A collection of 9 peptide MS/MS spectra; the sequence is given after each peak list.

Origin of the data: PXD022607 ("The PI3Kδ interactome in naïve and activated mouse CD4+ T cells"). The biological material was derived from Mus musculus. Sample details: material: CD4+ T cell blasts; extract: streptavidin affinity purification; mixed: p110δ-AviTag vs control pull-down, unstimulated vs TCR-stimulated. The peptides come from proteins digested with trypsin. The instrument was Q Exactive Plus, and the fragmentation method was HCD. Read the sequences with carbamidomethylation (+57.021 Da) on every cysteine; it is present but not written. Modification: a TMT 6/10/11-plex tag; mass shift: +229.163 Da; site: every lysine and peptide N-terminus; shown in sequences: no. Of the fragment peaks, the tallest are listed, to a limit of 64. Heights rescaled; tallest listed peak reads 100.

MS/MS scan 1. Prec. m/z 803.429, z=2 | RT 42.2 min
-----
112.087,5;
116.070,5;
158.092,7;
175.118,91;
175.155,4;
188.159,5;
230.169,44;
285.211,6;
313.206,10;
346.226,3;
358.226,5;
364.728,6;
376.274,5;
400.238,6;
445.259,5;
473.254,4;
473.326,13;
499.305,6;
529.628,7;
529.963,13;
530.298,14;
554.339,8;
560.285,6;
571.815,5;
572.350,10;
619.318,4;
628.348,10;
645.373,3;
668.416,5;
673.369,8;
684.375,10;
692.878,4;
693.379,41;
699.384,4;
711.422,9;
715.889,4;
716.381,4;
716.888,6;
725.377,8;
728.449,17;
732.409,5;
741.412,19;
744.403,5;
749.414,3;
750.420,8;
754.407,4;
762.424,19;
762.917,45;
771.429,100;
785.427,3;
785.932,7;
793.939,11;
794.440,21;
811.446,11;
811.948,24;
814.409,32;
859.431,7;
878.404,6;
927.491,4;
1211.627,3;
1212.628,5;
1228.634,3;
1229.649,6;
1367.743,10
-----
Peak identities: y1 (175.118), y6 (728.449), y6^2 (364.728), y10^2 (571.815), y11 (1229.649), b6 (878.404), y1-NH3 (158.092), y2-H2O (313.206), y6-NH3 (711.422), y11-NH3 (1212.628), b2-CH4SO (400.238), b3-CH4SO (499.305), b4-CH4SO (628.348), b5-CH4SO (699.384), b6-CH4SO (814.409), b7-CH4SO (927.491), b11-CH4SO (1367.743), parent-CH4SO^2 (771.429), immonium R-NH3 (112.087), cleaved tag (230.169)
Proposed sequence: M(+15.99)SVEADINGLRR (prob. 90%)

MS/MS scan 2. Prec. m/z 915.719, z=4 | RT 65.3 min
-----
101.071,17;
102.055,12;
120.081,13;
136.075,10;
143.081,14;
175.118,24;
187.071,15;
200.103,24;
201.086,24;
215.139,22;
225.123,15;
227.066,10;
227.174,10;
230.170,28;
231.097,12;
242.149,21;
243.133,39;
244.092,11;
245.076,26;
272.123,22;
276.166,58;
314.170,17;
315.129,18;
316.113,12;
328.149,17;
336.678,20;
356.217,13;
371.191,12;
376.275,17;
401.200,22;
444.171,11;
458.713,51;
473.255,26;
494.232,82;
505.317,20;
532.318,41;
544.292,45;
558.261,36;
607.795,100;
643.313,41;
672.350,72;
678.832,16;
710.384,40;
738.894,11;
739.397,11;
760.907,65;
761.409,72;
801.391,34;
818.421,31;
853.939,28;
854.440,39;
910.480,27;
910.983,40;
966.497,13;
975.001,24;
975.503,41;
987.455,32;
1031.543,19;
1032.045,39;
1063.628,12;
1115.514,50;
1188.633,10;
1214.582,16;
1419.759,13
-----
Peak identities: y1 (175.118), y2 (276.166), y7 (1063.628), y7^2 (532.318), y11 (1419.759), y11^2 (710.384), y12^2 (760.907), y13^2 (818.421), y14^2 (853.939), y15^2 (910.480), y16^2 (975.001), y17^2 (1031.543), b2 (473.255), b3 (544.292), b4 (672.350), b5 (801.391), b7 (987.455), b8 (1115.514), b9 (1214.582), y16-NH3^2 (966.497), int VAA (242.149), int AAE (272.123), int AEI (314.170), int DAQ (315.129), int EDA (316.113), int EIL (356.217), int VAAE (371.191), int IADT (401.200), int AQED (444.171), immonium Q (101.071), immonium E (102.055), cleaved tag (230.170), y12^2 M+1 (761.409), y14^2 M+1 (854.440), y15^2 M+1 (910.983), y16^2 M+1 (975.503), y17^2 M+1 (1032.045)
Proposed sequence: DQAQEDAQVAAEILEIADTPSGDKTSLETR (prob. 99%)
Taxon: Mus musculus

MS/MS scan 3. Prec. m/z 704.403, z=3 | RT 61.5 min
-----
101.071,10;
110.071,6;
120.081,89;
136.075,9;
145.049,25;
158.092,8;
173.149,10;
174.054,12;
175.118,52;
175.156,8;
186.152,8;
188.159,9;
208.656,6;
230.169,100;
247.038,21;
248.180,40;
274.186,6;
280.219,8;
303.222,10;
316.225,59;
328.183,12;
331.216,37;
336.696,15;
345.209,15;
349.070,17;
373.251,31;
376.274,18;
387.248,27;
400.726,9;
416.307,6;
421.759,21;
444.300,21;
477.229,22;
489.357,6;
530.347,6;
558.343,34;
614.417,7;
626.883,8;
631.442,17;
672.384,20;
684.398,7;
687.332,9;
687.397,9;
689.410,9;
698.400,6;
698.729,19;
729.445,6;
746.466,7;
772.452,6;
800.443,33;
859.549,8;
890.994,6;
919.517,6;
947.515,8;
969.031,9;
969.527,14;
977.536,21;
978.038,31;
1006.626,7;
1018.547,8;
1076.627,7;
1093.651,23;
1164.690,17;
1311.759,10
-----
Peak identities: y1 (175.118), y2 (274.186), y3 (631.442), y3^2 (316.225), y4 (746.466), y5 (859.549), y6 (1006.626), y7 (1093.651), y8 (1164.690), y9 (1311.759), y13^2 (890.994), b1 (331.216), b2 (444.300), b3 (558.343), b4 (672.384), b5 (800.443), b6 (947.515), b7 (1018.547), b12^2 (919.517), y1-NH3 (158.092), y3-NH3 (614.417), y4-NH3 (729.445), y7-NH3 (1076.627), a1 (303.222), a2 (416.307), a3 (530.347), a5 (772.452), parent-H2O^3 (698.400), parent-NH3^3 (698.729), immonium Q (101.071), immonium F (120.081), cleaved tag (230.169)
Proposed sequence: TLNNQFASFIDKVR (prob. 99%)

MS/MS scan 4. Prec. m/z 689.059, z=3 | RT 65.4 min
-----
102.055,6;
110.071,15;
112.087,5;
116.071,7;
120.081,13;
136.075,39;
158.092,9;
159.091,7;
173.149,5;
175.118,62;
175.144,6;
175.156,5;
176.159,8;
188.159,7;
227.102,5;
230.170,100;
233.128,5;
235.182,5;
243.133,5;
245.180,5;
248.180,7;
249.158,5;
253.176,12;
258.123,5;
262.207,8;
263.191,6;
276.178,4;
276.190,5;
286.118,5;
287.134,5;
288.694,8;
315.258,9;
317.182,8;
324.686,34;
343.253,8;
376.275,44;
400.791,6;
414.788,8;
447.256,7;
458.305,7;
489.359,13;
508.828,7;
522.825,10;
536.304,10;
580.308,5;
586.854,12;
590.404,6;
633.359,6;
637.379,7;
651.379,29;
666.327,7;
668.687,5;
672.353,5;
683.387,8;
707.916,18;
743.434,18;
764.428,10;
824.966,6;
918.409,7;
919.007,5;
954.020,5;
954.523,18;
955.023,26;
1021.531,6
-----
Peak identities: y1 (175.118), y4 (580.308), y6 (764.428), y8 (1021.531), b1 (343.253), b3^2 (414.788), b4^2 (458.305), b5^2 (522.825), b6^2 (586.854), b7^2 (651.379), b8^2 (707.916), b9^2 (743.434), b10^2 (824.966), y1-NH3 (158.092), y2-NH3 (287.134), a1 (315.258), parent-NH3^3 (683.387), immonium E (102.055), immonium R-NH3 (112.087), immonium Y (136.075), cleaved tag (230.170)
Proposed sequence: IKQSEQELAYLER (prob. 99%)
Taxon: Mus musculus

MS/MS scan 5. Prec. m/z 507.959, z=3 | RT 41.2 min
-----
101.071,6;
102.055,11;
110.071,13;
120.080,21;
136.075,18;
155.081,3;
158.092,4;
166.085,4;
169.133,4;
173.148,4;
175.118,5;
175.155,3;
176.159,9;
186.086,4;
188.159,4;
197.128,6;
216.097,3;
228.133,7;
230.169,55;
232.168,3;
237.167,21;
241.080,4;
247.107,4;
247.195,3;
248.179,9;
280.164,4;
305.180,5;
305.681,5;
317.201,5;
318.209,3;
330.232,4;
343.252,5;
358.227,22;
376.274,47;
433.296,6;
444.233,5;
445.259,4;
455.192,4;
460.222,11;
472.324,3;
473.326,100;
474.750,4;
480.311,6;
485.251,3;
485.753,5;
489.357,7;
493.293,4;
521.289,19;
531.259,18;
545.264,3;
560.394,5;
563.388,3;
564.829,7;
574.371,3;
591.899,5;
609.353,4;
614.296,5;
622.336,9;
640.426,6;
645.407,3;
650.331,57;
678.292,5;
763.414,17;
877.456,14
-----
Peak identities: y1 (376.274), y2 (473.326), y2^2 (237.167), y3 (574.371), y4 (645.407), b1 (358.227), b2 (521.289), b3 (650.331), b4 (763.414), b5 (877.456), a1 (330.232), a2 (493.293), a3 (622.336), int NA-CO (158.092), int NA (186.086), int IN (228.133), immonium Q (101.071), immonium E (102.055), immonium Y (136.075), cleaved tag (230.169)
Proposed sequence: QYEINATPK (prob. 99%)
Taxon: Mus musculus

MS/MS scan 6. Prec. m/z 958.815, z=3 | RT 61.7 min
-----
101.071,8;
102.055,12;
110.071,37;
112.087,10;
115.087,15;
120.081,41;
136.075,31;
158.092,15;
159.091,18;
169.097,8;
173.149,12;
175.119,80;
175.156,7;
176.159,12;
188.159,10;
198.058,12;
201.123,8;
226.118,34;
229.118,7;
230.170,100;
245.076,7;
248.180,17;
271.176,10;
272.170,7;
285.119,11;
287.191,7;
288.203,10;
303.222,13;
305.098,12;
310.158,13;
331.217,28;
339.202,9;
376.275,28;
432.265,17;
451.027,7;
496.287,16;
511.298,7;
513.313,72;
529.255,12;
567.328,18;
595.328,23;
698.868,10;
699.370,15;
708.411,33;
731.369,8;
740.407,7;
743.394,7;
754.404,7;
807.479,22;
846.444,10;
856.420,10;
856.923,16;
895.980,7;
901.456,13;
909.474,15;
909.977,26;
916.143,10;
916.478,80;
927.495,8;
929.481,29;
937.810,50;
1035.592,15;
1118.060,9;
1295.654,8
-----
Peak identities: y1 (175.119), y2 (288.203), y4 (513.313), y7 (846.444), b1 (331.217), b2 (432.265), b3 (595.328), b4 (708.411), b5 (807.479), b7 (1035.592), y1-NH3 (158.092), y2-NH3 (271.176), y4-NH3 (496.287), y8-CH4SO (929.481), a1 (303.222), a3 (567.328), int PQI (339.202), immonium Q (101.071), immonium E (102.055), immonium R-NH3 (112.087), immonium F (120.081), immonium Y (136.075), cleaved tag (230.170)
Proposed sequence: TTYLVLDEADRM(+15.99)LDM(+15.99)GFEPQIR (prob. 90%)
Taxon: Mus musculus

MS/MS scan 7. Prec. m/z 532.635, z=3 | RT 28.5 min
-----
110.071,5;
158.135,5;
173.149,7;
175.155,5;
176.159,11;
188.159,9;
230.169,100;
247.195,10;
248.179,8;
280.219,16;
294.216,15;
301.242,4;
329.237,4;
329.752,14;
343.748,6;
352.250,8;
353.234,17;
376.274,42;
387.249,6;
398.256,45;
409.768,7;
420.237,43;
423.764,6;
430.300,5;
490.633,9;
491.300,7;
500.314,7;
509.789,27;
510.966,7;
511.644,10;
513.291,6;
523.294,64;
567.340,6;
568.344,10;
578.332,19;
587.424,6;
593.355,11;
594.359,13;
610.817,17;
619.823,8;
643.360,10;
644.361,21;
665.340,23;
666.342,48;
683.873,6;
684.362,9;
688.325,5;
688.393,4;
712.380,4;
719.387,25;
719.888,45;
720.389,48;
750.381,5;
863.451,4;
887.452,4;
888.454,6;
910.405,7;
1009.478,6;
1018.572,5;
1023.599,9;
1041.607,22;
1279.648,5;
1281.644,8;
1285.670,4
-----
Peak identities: y1 (376.274), y2 (491.300), y3 (578.332), y5 (750.381), y6 (910.405), y7 (1009.478), b1 (587.424), b1^2 (294.216), b2^2 (343.748), b3^2 (423.764), b5 (1018.572), b5^2 (509.789), b7^2 (610.817), cleaved tag (230.169)
Proposed sequence: KVCGDSDK (prob. 99%)
Taxon: Mus musculus

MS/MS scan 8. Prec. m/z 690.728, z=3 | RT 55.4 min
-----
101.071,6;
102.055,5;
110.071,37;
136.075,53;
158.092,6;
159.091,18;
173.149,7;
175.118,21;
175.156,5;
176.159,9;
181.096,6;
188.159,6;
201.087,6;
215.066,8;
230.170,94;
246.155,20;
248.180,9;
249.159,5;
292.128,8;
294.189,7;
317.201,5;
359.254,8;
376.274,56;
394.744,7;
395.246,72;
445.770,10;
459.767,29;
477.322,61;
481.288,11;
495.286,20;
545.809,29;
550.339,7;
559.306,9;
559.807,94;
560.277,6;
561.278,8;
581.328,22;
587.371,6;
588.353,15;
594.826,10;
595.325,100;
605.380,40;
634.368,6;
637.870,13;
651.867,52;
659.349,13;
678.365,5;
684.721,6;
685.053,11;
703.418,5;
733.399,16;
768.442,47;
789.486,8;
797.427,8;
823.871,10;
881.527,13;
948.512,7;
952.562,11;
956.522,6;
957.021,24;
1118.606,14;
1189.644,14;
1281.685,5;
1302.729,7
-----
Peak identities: y1 (376.274), y2 (477.322), y3 (605.380), y4 (768.442), y5 (881.527), y6 (952.562), y9 (1281.685), b1 (317.201), b3 (789.486), b3^2 (395.246), b4^2 (459.767), b5^2 (495.286), b6 (1118.606), b6^2 (559.807), b7 (1189.644), b7^2 (595.325), b8 (1302.729), b8^2 (651.867), b9^2 (733.399), b10^2 (797.427), y3-H2O (587.371), y3-NH3 (588.353), y3-H2O^2 (294.189), parent-H2O^3 (684.721), parent-NH3^3 (685.053), int EA (201.087), int YQ (292.128), immonium Q (101.071), immonium E (102.055), immonium Y (136.075), cleaved tag (230.170)
Proposed sequence: SKDEAEALYQTK (prob. 99%)
Taxon: Mus musculus

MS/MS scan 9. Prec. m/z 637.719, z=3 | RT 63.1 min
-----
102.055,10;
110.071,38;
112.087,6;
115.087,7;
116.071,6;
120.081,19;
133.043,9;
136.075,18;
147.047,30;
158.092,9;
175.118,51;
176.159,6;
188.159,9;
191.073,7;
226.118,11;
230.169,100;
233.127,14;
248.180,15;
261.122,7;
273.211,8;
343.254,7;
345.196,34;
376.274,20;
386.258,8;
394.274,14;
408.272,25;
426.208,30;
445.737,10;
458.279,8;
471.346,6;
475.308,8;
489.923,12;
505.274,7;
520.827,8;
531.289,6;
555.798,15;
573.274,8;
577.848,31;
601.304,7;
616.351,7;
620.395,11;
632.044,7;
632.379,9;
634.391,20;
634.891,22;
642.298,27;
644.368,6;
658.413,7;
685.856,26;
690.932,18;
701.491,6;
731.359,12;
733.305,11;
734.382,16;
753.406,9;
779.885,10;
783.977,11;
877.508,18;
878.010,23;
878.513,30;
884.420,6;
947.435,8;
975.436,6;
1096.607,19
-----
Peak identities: y1 (175.118), y4 (531.289), y5 (644.368), y9 (1096.607), y11^2 (783.977), b1 (345.196), b2 (458.279), b3^2 (408.272), b5^2 (520.827), b6^2 (577.848), b7^2 (634.391), b8^2 (690.932), y1-NH3 (158.092), parent-NH3^3 (632.044), immonium E (102.055), immonium R-NH3 (112.087), cleaved tag (230.169), parent-NH3^3 M+1 (632.379), b7^2 M+1 (634.891)
Proposed sequence: DLKPQNLLINER (prob. 99%)